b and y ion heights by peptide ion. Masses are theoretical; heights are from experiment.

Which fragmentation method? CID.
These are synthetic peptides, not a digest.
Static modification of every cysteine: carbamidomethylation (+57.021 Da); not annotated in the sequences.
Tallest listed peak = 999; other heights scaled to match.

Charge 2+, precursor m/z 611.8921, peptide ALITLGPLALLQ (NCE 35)
(185.13 40) <b2>,(260.16 190) <y2>,(298.21 110) <b3>,(373.24 120) <y3>,(399.26 120) <b4>
(444.28 100) <y4>,(512.34 759) <b5>,(557.37 10) <y5>,(569.37 230) <b6>,(654.42 110) <y6>
(666.42 10) <b7>,(711.44 999) <y7>,(779.50 90) <b8>,(824.52 160) <y8>,(850.54 210) <b9>
(925.57 390) <y9>,(963.62 210) <b10>,(1038.66 30) <y10>,(1076.71 300) <b11>

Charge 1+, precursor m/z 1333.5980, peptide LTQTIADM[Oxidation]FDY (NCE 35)
(444.25 30) <b4>,(557.33 100) <b5>,(591.21 20) <y4>,(628.37 110) <b6>,(706.24 70) <y5>
(743.39 210) <b7>,(777.28 390) <y6>,(890.36 410) <y7>,(991.41 240) <y8>,(1037.50 330) <b9>
(1119.47 160) <y9>,(1152.52 999) <b10>,(1220.51 20) <y10>

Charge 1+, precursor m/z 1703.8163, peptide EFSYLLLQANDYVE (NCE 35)
(640.30 125) <b5>,(710.30 62) <y6>,(753.38 375) <b6>,(838.36 749) <y7>,(866.47 500) <b7>
(951.44 624) <y8>,(994.52 375) <b8>,(1064.53 250) <y9>,(1065.56 999) <b9>,(1177.61 187) <y10>
(1179.60 187) <b10>,(1294.63 437) <b11>,(1340.67 125) <y11>,(1427.71 562) <y12>,(1457.69 624) <b12>
(1556.76 562) <b13>

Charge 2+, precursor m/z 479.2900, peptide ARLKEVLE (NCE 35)
(148.06 87) <y1>,(228.15 65) <b2>,(261.14 304) <y2>,(299.69 22) <b5++>,(341.23 65) <b3>
(349.22 109) <b6++>,(360.21 22) <y3>,(405.76 999) <b7++>,(469.32 261) <b4>,(598.37 326) <b5>
(697.44 521) <b6>,(730.43 43) <y6>,(810.52 174) <b7>

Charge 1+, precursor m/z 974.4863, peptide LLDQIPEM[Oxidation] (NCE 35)
(342.20 20) <b3>,(392.15 999) <y3>,(470.26 90) <b4>,(505.23 60) <y4>,(583.34 320) <b5>
(633.29 20) <y5>,(680.40 10) <b6>,(748.32 20) <y6>,(809.44 80) <b7>

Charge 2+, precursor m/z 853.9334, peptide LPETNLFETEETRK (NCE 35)
(303.21 40) <y2>,(340.19 60) <b3>,(404.26 130) <y3>,(441.23 80) <b4>,(446.72 30) <y7++>
(520.26 60) <y8++>,(533.30 130) <y4>,(555.28 200) <b5>,(576.80 40) <y9++>,(633.82 70) <y10++>
(662.35 170) <y5>,(668.36 170) <b6>,(684.34 290) <y11++>,(748.86 310) <y12++>,(763.39 509) <y6>
(780.88 130) <b13++>,(797.39 999) <y13++>,(815.43 80) <b7>,(892.44 350) <y7>,(944.47 120) <b8>
(1039.51 699) <y8>,(1045.52 40) <b9>,(1152.59 240) <y9>,(1174.56 60) <b10>,(1266.63 180) <y10>
(1303.61 90) <b11>,(1367.68 140) <y11>,(1404.65 10) <b12>,(1496.72 80) <y12>,(1560.75 40) <b13>

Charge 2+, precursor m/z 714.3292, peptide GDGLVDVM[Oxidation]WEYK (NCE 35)
(230.08 20) <b3>,(310.18 80) <y2>,(343.16 110) <b4>,(439.22 50) <y3>,(442.23 170) <b5>
(543.25 50) <y8++>,(557.26 60) <b6>,(599.79 40) <y9++>,(625.30 150) <y4>,(628.30 70) <y10++>
(656.33 110) <b7>,(685.82 70) <y11++>,(772.33 280) <y5>,(803.36 70) <b8>,(871.40 170) <y6>
(986.43 999) <y7>,(989.44 50) <b9>,(1085.50 619) <y8>,(1118.48 90) <b10>,(1281.55 60) <b11>

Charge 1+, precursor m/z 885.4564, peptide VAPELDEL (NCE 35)
(489.26 20) <y4>,(510.29 50) <b5>,(625.32 50) <b6>,(715.35 999) <y6>,(754.36 220) <b7>
(786.39 10) <y7>

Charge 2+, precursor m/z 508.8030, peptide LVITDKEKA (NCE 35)
(213.16 330) <b2>,(218.15 30) <y2>,(326.24 60) <b3>,(335.71 10) <b6++>,(346.18 40) <y6++>
(347.19 40) <y3>,(400.23 40) <b7++>,(402.73 899) <y7++>,(427.29 110) <b4>,(452.26 270) <y8++>
(464.28 270) <b8++>,(475.29 180) <y4>,(542.32 80) <b5>,(590.31 170) <y5>,(670.41 40) <b6>
(691.36 500) <y6>,(799.46 80) <b7>,(804.45 999) <y7>,(903.51 30) <y8>

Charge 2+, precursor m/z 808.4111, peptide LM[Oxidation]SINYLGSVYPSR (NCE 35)
(261.13 60) <b2>,(262.15 20) <y2>,(348.16 40) <b3>,(359.20 669) <y3>,(461.24 40) <b4>
(522.27 999) <y4>,(575.29 60) <b5>,(621.34 140) <y5>,(634.84 20) <y11++>,(678.35 20) <y12++>
(708.37 210) <y6>,(738.35 110) <b6>,(751.87 50) <y13++>,(765.39 839) <y7>,(851.43 160) <b7>
(878.47 440) <y8>,(908.45 60) <b8>,(995.49 50) <b9>,(1041.54 220) <y9>,(1094.56 250) <b10>
(1155.58 470) <y10>,(1257.62 330) <b11>,(1268.66 80) <y11>,(1354.67 20) <b12>,(1355.70 390) <y12>
(1441.70 30) <b13>

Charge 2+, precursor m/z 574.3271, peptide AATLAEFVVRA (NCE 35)
(246.16 40) <y2>,(345.22 40) <y3>,(357.21 10) <b4>,(428.25 20) <b5>,(444.29 30) <y4>
(503.29 30) <y9++>,(529.80 999) <b10++>,(538.81 20) <y10++>,(557.29 30) <b6>,(591.36 30) <y5>
(704.36 20) <b7>,(720.40 60) <y6>,(791.44 50) <y7>,(803.43 30) <b8>,(902.50 50) <b9>
(904.53 10) <y8>

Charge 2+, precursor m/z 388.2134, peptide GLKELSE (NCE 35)
(148.06 260) <y1>,(171.11 250) <b2>,(235.09 390) <y2>,(299.21 20) <b3>,(314.69 40) <b6++>
(348.18 30) <y3>,(359.70 30) <y6++>,(428.25 30) <b4>,(477.22 60) <y4>,(541.33 470) <b5>
(605.31 999) <y5>,(628.37 470) <b6>

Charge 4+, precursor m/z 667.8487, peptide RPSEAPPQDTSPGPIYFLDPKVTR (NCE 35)
(300.70 20) <y5++>,(319.67 20) <b6++>,(432.22 50) <b8++>,(489.74 40) <b9++>,(501.62 140) <y13+++>
(530.63 10) <y14+++>,(540.26 120) <b10++>,(541.27 130) <b5>,(569.82 10) <y9++>,(583.78 360) <b11++>
(600.38 20) <y5>,(632.30 10) <b12++>,(638.33 20) <b6>,(703.40 50) <y12++>,(710.04 90) <y19+++>
(751.92 999) <y13++>,(795.44 140) <y14++>,(845.96 60) <y15++>,(847.41 20) <b16++>,(863.44 20) <b8>
(903.48 110) <y16++>,(967.50 10) <y17++>,(1016.03 10) <y18++>,(1166.54 20) <b11>

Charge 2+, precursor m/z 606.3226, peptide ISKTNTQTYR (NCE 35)
(201.12 10) <b2>,(329.22 60) <b3>,(338.18 40) <y2>,(430.27 90) <b4>,(439.23 90) <y3>
(506.26 999) <y8++>,(544.31 50) <b5>,(549.78 569) <y9++>,(567.29 130) <y4>,(645.36 20) <b6>
(668.34 120) <y5>,(773.42 30) <b7>,(782.38 330) <y6>,(874.46 10) <b8>,(883.43 759) <y7>
(1011.52 70) <y8>,(1037.53 30) <b9>,(1098.55 20) <y9>